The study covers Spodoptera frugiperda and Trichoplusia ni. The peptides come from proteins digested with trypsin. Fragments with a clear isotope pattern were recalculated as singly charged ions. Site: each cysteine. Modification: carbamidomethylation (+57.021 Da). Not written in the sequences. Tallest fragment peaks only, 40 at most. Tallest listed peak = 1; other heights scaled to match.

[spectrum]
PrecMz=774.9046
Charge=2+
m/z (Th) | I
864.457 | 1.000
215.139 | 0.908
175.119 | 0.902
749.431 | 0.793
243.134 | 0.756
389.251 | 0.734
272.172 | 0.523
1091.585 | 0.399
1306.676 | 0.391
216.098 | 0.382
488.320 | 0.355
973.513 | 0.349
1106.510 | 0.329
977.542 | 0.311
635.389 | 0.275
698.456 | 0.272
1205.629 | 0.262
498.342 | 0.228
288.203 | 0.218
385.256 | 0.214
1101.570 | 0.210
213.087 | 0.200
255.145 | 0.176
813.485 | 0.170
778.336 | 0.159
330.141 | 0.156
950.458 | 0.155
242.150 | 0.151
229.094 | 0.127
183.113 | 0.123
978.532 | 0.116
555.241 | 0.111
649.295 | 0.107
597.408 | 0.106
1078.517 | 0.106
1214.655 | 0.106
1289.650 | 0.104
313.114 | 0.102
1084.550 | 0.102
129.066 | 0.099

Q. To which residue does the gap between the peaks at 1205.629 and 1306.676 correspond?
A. Measured gap 101.047 versus residue mass 101.048: a match to threonine (T).

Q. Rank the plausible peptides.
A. IETNNLDNFVTIR
Confidence: 0.99

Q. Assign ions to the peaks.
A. 175.119 is y1, 215.139 is a2, 216.098 is int. TN, 229.094 is int. NN, 243.134 is b2, 288.203 is y2, 330.141 is int. TNN, 389.251 is y3, 488.320 is y4, 555.241 is b5-NH3, 635.389 is y5, 749.431 is y6, 864.457 is y7, 977.542 is y8, 1091.585 is y9, 1205.629 is y10, 1289.650 is y11-NH3, 1306.676 is y11

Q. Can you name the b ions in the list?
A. b2.